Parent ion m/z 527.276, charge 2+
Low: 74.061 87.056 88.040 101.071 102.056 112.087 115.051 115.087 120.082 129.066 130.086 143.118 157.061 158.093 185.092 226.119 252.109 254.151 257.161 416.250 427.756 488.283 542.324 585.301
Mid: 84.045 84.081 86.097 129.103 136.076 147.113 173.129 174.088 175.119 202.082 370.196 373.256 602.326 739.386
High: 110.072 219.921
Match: NSIHNDVVR [0.99]
PTMs: none; Calculated mass: 1052.5363 Da; Cleavages seen: 6 of 8; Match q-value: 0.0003; From protein: Cation transporting ATPase, putative (PF3D7_0727800, Q8IBH9); Location: 457-465; Taxon: Plasmodium falciparum
Peak assignments:
- imm L/I, 86.10
- a1, 87.06
- imm D, 88.04
- imm H, 110.07
- imm R-17, 112.09
- y1-17, 158.09
- a2, 174.09
- y1, 175.12
- b2, 202.08
- internal HN, 252.11
- y2-17, 257.16
- y6^2, 370.20
- y3, 373.26
- y4, 488.28
- y5-17, 585.30
- y5, 602.33
- y6, 739.39

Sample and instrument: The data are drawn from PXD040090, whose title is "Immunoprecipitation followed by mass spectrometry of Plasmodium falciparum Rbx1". Taxonomy: Plasmodium falciparum 3D7. Interaction partners of the Plasmodium falciparum RING-box protein Rbx1 were identified by Myc-Trap immunoprecipitation from parasites episomally expressing myc-tagged PfRbx1. Wild type D10 parasites processed the same way served as the control, with three experiments each. The sample: genotype: episomal PfRbx1-myc expression; treatment: Myc-Trap immunoprecipitation; extract: anti-Myc immunoprecipitate eluate. The protease used was trypsin. MS instrument: Q Exactive HF | fragmentation: HCD.